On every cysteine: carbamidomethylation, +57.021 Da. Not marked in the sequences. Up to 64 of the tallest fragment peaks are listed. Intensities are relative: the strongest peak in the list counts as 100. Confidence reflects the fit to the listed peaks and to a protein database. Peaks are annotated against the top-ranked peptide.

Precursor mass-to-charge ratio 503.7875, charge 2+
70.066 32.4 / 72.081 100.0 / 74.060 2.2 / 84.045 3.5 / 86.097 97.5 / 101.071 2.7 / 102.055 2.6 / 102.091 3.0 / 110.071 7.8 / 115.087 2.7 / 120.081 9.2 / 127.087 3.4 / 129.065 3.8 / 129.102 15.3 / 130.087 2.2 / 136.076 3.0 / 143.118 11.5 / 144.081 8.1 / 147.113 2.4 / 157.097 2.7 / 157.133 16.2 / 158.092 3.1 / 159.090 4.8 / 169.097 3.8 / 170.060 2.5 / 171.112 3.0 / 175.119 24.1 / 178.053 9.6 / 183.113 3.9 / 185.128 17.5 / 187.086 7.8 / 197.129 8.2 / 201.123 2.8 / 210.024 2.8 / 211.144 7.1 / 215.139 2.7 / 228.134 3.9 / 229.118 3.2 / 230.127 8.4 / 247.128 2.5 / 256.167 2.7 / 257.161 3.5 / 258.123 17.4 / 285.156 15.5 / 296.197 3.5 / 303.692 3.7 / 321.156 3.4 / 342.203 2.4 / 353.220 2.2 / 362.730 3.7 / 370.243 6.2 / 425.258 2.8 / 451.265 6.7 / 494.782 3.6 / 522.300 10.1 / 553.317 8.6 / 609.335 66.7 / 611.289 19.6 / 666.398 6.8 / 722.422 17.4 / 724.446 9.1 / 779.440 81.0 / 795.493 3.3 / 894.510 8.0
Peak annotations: 175.119 [y1 +R], 451.265 [y3 +LY], 522.300 [y4 +A], 609.335 [y5 +S], 722.422 [y6 +I], 779.440 [y7 +G], 129.065 [b2 +AG], 228.134 [b3 +V], 285.156 [b4 +G], 158.092 [y1-NH3], 321.156 [y2-NH3], 101.071 [a2], 257.161 [a4], 494.782 [precursor-H2O²⁺], 129.102 [internal GV-CO], 143.118 [internal GI-CO], 157.097 [internal GV], 157.133 [internal AL-CO], 171.112 [internal GI], 183.113 [internal IS-H2O], 185.128 [internal AL], 201.123 [internal IS], 72.081 [Imm-V], 86.097 [Imm-L/I], 136.076 [Imm-Y]
What it could be: {"AGVGISALYR": "98%"}
PTMs: none | Formula: C45H75N13O13 | Error: -0.3 ppm | Bond coverage: 7 of 9 | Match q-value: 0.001 | Species: Amycolatopsis mediterranei | Order not fixed by the main ion series: A1-G2, L8-Y9

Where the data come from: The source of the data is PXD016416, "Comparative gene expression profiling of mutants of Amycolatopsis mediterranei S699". Sample: Amycolatopsis mediterranei S699. The sample: material: cells. Digestion protease: trypsin. Instrument for these spectra: Q Exactive.